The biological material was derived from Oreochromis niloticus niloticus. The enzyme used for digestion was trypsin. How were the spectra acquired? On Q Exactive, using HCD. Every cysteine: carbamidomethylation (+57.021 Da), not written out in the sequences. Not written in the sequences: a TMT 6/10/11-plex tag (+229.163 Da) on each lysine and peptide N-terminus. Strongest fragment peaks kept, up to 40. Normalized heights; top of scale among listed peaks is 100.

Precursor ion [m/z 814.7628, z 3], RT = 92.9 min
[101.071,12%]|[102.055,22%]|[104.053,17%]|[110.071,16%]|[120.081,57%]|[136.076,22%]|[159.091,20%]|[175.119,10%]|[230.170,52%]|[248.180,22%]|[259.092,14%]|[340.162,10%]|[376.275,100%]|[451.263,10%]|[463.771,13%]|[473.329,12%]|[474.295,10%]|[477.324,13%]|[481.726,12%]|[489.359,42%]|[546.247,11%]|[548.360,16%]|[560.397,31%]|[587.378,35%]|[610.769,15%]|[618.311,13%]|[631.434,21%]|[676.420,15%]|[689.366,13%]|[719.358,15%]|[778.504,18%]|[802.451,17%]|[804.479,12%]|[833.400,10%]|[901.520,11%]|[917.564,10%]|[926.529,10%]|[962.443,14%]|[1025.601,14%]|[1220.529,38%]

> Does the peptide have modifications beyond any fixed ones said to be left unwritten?
No modification to report.

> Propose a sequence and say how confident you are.
CDLTNEEEILSMFAAIK
ID confidence: 0.99
Runners-up: -

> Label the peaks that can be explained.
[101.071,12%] unknown|[102.055,22%] imm. E|[104.053,17%] imm. M|[110.071,16%] unknown|[120.081,57%] imm. F|[136.076,22%] unknown|[159.091,20%] unknown|[175.119,10%] unknown|[230.170,52%] whole tag|[248.180,22%] unknown|[259.092,14%] internal-EE|[340.162,10%] unknown|[376.275,100%] y(1)|[451.263,10%] unknown|[463.771,13%] unknown|[473.329,12%] unknown|[474.295,10%] unknown|[477.324,13%] unknown|[481.726,12%] unknown|[489.359,42%] y(2)|[546.247,11%] unknown|[548.360,16%] unknown|[560.397,31%] y(3)|[587.378,35%] unknown|[610.769,15%] unknown|[618.311,13%] b(3)|[631.434,21%] y(4)|[676.420,15%] unknown|[689.366,13%] unknown|[719.358,15%] b(4)|[778.504,18%] y(5)|[802.451,17%] unknown|[804.479,12%] unknown|[833.400,10%] b(5)|[901.520,11%] unknown|[917.564,10%] unknown|[926.529,10%] unknown|[962.443,14%] b(6)|[1025.601,14%] unknown|[1220.529,38%] b(8)

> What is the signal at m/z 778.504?
m/z: 778.504 | Ion: y(5) | Description: the last 5 residues (FAAIK), charge 1+

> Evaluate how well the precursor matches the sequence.
Error in ppm: +3.2 (calculated m/z 814.7602).

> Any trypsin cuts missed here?
No missed sites.

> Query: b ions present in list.
b3, b4, b5, b6 and b8.